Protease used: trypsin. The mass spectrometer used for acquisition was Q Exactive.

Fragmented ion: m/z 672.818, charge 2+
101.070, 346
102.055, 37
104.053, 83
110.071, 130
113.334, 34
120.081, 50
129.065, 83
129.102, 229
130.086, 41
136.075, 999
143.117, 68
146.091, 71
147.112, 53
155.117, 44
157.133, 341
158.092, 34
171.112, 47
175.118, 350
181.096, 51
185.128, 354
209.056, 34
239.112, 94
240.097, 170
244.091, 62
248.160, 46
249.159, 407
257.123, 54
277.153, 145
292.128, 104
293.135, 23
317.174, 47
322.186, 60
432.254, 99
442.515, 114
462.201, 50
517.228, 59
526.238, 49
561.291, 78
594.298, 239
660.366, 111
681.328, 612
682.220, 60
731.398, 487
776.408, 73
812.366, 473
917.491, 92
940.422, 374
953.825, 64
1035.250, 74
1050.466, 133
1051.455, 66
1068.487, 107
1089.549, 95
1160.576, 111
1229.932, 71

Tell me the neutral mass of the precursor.
Evaluating 2 × (m/z − 1.00728) gives 1343.621 Da.

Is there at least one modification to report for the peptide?
None.

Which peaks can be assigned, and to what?
y1 +R 175.118; y2 +F 322.186; y5 +GTN 594.298; y6 +S 681.328; y7 +M 812.366; y8 +Q 940.422; y9 +Q 1068.487; b2 +LY 277.153; y1-NH3 158.092; y8-NH3++ 462.201; y9-H2O 1050.466; y9-NH3 1051.455; y9-NH3++ 526.238; a2 249.159; internal-QQ 257.123; internal-YQ 292.128; Imm-Q 101.070; Imm-M 104.053; Imm-F 120.081; Imm-Y 136.075

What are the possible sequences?
* LYQQMSGTNFR: almost certain
Looks chimeric with: LAAGDSVAVETGVR, 2+, precursor 672.86. Ions: b2 185.128; y4 432.254; y6 660.366; y7 731.398; y11 1089.549